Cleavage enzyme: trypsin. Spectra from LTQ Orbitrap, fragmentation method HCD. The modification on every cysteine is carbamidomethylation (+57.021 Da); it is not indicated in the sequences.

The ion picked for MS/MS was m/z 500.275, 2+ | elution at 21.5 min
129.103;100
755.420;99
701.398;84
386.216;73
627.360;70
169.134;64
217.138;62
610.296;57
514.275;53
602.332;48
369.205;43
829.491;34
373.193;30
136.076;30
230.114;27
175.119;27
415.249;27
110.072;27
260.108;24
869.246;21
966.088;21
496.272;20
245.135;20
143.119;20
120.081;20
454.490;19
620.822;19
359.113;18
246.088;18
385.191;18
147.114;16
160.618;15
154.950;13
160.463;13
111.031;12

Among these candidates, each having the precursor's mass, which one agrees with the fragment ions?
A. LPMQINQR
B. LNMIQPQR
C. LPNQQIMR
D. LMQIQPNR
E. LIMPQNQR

D

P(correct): 98%
Interpreted peaks: y1 at 175.119, y3 at 386.216, y4 at 514.275, y5 at 627.360, y6 at 755.420, b2 at 245.135, b3 at 373.193, a2 at 217.138